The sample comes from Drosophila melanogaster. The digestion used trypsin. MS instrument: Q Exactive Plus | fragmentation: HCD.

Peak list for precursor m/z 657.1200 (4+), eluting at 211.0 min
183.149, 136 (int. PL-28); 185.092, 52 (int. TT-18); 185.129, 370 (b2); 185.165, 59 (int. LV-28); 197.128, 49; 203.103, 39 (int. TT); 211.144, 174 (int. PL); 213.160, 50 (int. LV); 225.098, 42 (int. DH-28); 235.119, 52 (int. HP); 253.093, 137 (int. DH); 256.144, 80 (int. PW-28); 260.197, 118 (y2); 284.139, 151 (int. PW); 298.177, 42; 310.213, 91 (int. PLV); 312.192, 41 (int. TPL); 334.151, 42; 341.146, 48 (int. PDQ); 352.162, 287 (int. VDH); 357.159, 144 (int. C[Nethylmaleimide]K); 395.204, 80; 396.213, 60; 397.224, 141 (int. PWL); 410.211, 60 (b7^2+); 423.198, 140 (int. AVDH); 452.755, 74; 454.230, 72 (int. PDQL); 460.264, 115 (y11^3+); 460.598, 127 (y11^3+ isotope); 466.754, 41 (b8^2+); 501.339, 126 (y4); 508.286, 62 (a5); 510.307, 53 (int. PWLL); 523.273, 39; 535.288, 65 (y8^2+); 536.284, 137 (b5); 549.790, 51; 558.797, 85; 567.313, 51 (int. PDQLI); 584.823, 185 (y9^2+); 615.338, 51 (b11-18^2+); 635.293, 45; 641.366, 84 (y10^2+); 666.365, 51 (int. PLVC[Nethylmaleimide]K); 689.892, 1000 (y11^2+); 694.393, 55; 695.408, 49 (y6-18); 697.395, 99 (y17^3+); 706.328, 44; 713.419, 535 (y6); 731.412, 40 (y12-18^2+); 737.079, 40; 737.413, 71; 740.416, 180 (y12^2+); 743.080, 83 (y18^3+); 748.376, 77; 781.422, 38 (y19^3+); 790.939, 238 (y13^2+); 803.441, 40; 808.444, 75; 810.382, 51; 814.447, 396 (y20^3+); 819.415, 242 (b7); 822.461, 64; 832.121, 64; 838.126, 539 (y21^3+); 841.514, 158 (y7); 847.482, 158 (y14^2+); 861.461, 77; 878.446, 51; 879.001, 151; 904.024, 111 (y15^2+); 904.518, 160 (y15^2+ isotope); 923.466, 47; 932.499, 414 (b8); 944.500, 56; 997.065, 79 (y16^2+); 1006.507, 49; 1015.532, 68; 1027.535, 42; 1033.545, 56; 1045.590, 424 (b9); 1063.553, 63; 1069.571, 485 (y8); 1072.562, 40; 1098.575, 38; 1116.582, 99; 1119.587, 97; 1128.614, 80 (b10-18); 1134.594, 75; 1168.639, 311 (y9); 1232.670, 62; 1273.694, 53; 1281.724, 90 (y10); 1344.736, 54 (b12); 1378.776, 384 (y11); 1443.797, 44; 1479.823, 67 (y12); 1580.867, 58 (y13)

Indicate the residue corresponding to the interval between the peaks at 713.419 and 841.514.
Delta = 128.095; match: lysine (K) (residue mass 128.095).

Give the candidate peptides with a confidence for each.
LAVDHPWLLTTPLVC[Nethylmaleimide]KPDQLIK (prob. 0.99)

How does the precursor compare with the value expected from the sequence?
With a calculated m/z of 657.1173, the error comes to +4.1 ppm.

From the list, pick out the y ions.
y2, y4, y6, y7, y8, y9, y10, y11, y12, y13, y14, y15, y16, y17, y18, y19, y20 and y21.

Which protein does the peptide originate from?
ATP-citrate synthase (Q6AWP8), residues 43 to 64 (not unique: other genes encoding it, 1).